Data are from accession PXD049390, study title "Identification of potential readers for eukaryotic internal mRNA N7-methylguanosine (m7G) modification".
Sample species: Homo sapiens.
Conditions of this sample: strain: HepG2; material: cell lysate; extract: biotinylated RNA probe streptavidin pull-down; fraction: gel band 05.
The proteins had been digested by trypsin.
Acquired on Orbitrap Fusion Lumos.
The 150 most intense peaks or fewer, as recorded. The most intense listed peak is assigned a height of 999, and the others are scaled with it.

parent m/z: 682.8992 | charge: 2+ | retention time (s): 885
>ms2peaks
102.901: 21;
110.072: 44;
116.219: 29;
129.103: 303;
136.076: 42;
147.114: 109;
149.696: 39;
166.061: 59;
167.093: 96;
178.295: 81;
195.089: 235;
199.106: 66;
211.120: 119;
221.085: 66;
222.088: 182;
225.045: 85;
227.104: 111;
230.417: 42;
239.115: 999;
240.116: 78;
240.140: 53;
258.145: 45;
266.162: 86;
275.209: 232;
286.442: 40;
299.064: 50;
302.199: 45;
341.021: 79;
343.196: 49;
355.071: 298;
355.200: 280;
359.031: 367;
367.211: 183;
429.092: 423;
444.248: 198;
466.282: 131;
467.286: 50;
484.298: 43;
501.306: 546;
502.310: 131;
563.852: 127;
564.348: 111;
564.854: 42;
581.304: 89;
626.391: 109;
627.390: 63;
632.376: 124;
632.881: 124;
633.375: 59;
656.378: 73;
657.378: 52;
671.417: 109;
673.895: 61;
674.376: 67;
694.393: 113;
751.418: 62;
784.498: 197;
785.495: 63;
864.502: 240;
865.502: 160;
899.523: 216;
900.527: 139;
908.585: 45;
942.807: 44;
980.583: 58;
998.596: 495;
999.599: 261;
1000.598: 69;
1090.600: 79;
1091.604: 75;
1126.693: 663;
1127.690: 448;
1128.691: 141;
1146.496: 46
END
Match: THKVDLGLPEKK [0.99]
Monoisotopic mass: 1363.7823 Da
Error: +1.1 ppm
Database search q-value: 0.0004
Species: Homo sapiens
Precursor neutral mass: 1363.784 Da
Order not fixed by the main ion series: P9-E10
Explained peaks:
  147.114 y1 +K
  275.209 y2 +K
  501.306 y4 +PE
  671.417 y6 +GL
  784.498 y7 +L
  899.523 y8 +D
  998.596 y9 +V
  1126.693 y10 +K
  563.852 y10^2+
  632.376 y11^2+ +H
  239.115 b2 +TH
  367.211 b3 +K
  466.282 b4 +V
  581.304 b5 +D
  694.393 b6 +L
  751.418 b7 +G
  864.502 b8 +L
  1090.600 b10 +PE
  129.103 y1-H2O
  980.583 y9-H2O
  211.120 a2
  673.895 p-H2O^2+
  227.104 int(PE)
  258.145 int(EK)
  266.162 int(HK)
  355.200 int(PEK)
  110.072 immonium H
  240.116 b2 iso1
  467.286 b4 iso1
  502.310 y4 iso1
  632.881 y11^2+ iso1
  785.495 y7 iso1
  865.502 b8 iso1
  900.527 y8 iso1
  999.599 y9 iso1
  1000.598 y9 iso2
  1091.604 b10 iso1
  1127.690 y10 iso1
  1128.691 y10 iso2